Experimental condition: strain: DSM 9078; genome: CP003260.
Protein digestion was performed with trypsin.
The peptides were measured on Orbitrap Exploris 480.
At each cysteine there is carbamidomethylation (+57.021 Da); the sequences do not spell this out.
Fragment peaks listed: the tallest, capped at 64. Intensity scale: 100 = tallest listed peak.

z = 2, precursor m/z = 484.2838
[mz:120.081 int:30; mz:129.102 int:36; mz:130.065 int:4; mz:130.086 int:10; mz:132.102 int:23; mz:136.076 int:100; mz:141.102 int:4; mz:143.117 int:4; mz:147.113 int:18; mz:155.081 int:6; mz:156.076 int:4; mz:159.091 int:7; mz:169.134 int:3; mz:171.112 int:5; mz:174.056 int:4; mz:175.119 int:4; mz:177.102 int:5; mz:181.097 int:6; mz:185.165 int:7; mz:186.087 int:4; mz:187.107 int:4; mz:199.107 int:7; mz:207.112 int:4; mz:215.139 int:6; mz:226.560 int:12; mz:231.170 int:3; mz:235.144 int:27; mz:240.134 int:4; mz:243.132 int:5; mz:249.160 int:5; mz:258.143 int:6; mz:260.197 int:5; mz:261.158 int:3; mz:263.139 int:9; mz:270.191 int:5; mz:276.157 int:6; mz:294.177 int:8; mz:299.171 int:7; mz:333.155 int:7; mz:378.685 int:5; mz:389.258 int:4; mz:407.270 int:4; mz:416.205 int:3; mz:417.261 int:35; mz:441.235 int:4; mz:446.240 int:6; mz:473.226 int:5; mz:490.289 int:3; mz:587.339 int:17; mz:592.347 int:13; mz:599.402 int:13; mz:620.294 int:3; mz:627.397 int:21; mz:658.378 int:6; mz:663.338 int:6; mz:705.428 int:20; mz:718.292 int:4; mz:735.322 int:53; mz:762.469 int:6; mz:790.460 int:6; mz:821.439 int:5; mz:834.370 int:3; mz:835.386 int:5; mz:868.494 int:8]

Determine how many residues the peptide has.
Number of residues: 8.

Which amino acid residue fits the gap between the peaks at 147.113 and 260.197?
The separation is 113.084, consistent with leucine or isoleucine (L/I) at residue mass 113.084.

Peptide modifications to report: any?
None.

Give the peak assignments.
147.113 y1 +K, 260.197 y2 +I, 407.270 y3 +F, 592.347 y5 +GQ, 705.428 y6 +I, 868.494 y7 +Y, 263.139 b2 +VY, 129.102 y1-H2O, 130.086 y1-NH3, 389.258 y3-H2O, 235.144 a2, 299.171 internal IGQ, 333.155 internal GQF, 446.240 internal IGQF, 120.081 imm. F, 136.076 imm. Y

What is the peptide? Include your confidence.
VYIGQFIK
Certainty: 99%

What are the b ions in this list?
b2.